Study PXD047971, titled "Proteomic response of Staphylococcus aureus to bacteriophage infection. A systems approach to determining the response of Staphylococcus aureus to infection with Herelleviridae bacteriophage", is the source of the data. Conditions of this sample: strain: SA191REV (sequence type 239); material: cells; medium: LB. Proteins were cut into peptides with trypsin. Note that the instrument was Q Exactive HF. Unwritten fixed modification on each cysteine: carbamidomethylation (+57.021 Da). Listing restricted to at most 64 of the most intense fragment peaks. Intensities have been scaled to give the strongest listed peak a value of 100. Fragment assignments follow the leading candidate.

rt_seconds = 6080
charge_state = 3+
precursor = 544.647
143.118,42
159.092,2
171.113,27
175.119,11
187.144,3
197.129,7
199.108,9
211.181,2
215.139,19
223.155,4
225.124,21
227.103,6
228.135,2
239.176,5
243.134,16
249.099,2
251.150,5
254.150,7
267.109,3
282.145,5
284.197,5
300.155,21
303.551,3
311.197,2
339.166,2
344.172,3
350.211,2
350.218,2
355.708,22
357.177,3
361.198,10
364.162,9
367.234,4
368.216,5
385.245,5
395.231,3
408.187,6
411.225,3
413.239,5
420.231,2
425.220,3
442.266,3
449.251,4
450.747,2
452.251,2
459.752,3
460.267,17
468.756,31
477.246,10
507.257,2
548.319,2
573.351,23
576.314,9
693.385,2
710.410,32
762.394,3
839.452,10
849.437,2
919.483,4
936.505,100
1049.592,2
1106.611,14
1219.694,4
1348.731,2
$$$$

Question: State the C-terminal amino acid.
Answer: That is arginine (R).

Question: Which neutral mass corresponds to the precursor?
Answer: That works out to 1630.919 Da: (m/z − 1.00728) × 3.

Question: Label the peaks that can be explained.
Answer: 143.118 a2 | 159.092 imm W | 171.113 b2 | 175.119 y1 | 199.108 internal PE-CO | 215.139 internal IE-CO | 223.155 internal HL-CO | 225.124 internal IE-H2O | 227.103 internal PE | 243.134 internal IE | 249.099 internal EH-H2O | 251.150 internal HL | 267.109 internal EH | 282.145 internal GIE-H2O | 284.197 b3 | 300.155 internal GIE | 344.172 y2-NH3 | 350.218 internal HLV | 355.708 y5²⁺ | 361.198 y2 | 364.162 internal PEH | 385.245 a4 | 395.231 b4-H2O | 411.225 y6-H2O²⁺ | 413.239 b4 | 420.231 y6²⁺ | 459.752 y7-H2O²⁺ | 460.267 y3 | 468.756 y7²⁺ | 477.246 internal IPEH | 573.351 y4 | 576.314 internal PEHLV | 693.385 y5-NH3 | 710.410 y5 | 762.394 internal PEHLVW | 839.452 y6 | 919.483 y7-NH3 | 936.505 y7 | 1049.592 y8 | 1106.611 y9 | 1219.694 y10 | 1348.731 y11

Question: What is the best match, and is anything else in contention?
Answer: LGIELGIPEHLVWR - very strong